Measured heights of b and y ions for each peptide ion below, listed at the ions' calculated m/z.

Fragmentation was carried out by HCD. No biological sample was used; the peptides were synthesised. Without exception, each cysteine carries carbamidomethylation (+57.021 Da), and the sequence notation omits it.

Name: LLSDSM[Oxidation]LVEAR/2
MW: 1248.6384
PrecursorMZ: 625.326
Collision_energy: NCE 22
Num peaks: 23
175.119 52 y1
227.175 569 b2
246.156 114 y2
314.207 87 b3
375.199 257 y3
411.213 43 y7(2+)
429.234 59 b4
468.726 5 y8(2+)
474.267 123 y4
512.242 316 y9(2+)
516.266 19 b5
568.784 184 y10(2+)
587.351 91 y5
663.302 39 b6
734.387 63 y6
776.386 43 b7
821.419 128 y7
875.454 74 b8
936.445 136 y8
1004.497 37 b9
1023.478 999 y9
1075.534 16 b10
1136.562 35 y10

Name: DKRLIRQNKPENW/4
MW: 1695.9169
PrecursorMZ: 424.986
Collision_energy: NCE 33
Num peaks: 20
200.619 34 b3(2+)
205.097 487 y1
244.129 51 b2
257.161 9 b4(2+)
304.191 10 b7(3+)
313.703 17 b5(2+)
319.140 48 y2
342.205 56 b8(3+)
384.904 346 b9(3+)
391.753 145 b6(2+)
400.230 70 b3
417.254 240 b10(3+)
455.783 216 b7(2+)
460.269 565 b11(3+)
498.283 613 b12(3+)
512.804 999 b8(2+)
513.314 598 b4
545.235 18 y4
576.852 648 b9(2+)
689.899 515 b11(2+)

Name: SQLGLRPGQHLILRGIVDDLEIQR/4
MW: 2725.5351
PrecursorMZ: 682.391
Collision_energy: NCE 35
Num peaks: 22
175.119 253 y1
216.098 548 b2
303.178 42 y2
329.182 51 b3
416.262 97 y3
537.794 46 b10(2+)
545.304 93 y4
597.348 32 y15(3+)
658.388 112 y5
691.392 46 y18(3+)
713.904 41 y12(2+)
743.426 79 y19(3+)
770.446 157 y13(2+)
773.415 124 y6
781.120 68 y20(3+)
800.127 602 y21(3+)
826.988 141 y14(2+)
837.822 999 y22(3+)
888.442 58 y7
937.521 87 b9
987.511 58 y8
1036.584 114 y18(2+)

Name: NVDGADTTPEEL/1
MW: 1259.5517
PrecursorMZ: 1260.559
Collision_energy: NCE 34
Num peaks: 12
132.102 78 y1
214.119 363 b2
261.145 80 y2
329.146 181 b3
386.167 143 b4
390.187 54 y3
457.204 242 b5
487.240 999 y4
572.231 135 b6
588.288 183 y5
673.279 118 b7
774.326 91 b8

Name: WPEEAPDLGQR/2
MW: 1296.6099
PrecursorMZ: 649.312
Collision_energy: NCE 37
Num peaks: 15
175.119 144 y1
284.139 51 b2
303.178 13 y2
343.185 115 y6(2+)
360.199 120 y3
413.182 79 b3
473.283 954 y4
542.225 31 b4
556.273 80 y10(2+)
588.310 100 y5
685.363 999 y6
756.400 585 y7
885.442 613 y8
1014.485 520 y9
1111.538 685 y10

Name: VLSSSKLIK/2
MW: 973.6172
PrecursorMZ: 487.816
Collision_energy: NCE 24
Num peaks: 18
147.113 92 y1
213.160 447 b2
260.197 16 y2
300.192 40 b3
338.224 3 y6(2+)
373.281 14 y3
381.740 210 y7(2+)
387.224 5 b4
438.282 298 y8(2+)
474.256 4 b5
501.376 11 y4
588.408 30 y5
602.351 6 b6
675.440 85 y6
715.435 29 b7
762.472 999 y7
828.519 62 b8
875.556 90 y8

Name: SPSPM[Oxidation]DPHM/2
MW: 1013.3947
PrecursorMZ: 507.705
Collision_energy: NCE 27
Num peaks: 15
150.058 17 y1
185.092 324 b2
272.124 155 b3
287.117 96 y2
372.146 220 y6(2+)
384.170 999 y3
415.662 183 y7(2+)
433.179 89 b8(2+)
464.189 212 y8(2+)
499.197 41 y4
516.212 14 b5
631.239 602 b6
646.232 50 y5
743.285 427 y6
830.317 314 y7

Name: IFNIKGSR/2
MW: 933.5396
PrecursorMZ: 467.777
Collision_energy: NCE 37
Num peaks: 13
175.119 149 y1
224.137 20 y4(2+)
261.160 236 b2
262.151 25 y2
280.679 39 y5(2+)
319.172 395 y3
337.701 191 y6(2+)
375.203 174 b3
411.235 348 y7(2+)
447.267 798 y4
560.352 462 y5
674.394 999 y6
821.463 372 y7